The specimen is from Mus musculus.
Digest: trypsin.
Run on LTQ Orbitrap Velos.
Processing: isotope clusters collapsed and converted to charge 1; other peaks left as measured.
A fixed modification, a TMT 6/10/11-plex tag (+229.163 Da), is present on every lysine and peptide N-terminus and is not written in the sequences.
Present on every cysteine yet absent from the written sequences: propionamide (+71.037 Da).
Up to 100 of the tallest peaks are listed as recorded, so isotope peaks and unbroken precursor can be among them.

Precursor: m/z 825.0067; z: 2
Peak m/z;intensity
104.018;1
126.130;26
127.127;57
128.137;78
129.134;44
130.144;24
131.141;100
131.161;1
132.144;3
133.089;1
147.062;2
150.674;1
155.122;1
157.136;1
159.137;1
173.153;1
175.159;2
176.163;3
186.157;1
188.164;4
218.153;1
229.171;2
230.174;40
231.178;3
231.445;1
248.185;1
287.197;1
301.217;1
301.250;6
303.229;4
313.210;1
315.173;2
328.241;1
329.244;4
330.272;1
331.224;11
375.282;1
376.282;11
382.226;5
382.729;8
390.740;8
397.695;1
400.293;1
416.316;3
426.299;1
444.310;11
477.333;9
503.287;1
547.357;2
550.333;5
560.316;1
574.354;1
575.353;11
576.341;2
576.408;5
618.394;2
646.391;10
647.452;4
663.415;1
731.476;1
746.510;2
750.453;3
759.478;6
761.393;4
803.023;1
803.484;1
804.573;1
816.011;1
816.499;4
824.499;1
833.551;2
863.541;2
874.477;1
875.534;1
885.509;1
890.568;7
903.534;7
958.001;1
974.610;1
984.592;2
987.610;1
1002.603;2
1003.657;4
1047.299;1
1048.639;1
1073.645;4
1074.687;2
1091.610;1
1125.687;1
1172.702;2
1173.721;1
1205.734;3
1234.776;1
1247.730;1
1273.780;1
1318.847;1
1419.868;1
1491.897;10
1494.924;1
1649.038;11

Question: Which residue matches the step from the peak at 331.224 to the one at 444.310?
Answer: The difference is 113.086, which corresponds to leucine or isoleucine (L/I), residue mass 113.084.

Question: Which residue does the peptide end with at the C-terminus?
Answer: Lysine, written K.

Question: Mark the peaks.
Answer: 126.130 is reporter, 127.127 is reporter, 128.137 is reporter, 129.134 is reporter, 130.144 is reporter, 131.141 is reporter, 132.144 is reporter M+1, 230.174 is cleaved tag, 231.178 is cleaved tag M+1, 303.229 is a(1), 315.173 is int(GSVA), 331.224 is b(1), 376.282 is y(1), 416.316 is a(2), 426.299 is b(2)-H2O, 444.310 is b(2), 477.333 is y(2), 547.357 is a(3), 575.353 is b(3), 576.408 is y(3), 618.394 is a(4), 646.391 is b(4), 746.510 is y(5), 759.478 is b(5), 816.011 is prec-H2O^2, 816.499 is b(6), 833.551 is y(6), 875.534 is a(7), 890.568 is y(7), 903.534 is b(7), 974.610 is a(8), 984.592 is b(8)-H2O, 1002.603 is b(8), 1003.657 is y(8), 1073.645 is b(9), 1074.687 is y(9), 1172.702 is b(10), 1205.734 is y(10), 1649.038 is prec

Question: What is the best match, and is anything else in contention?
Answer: TLMALGSVAVTK, almost certain, 99%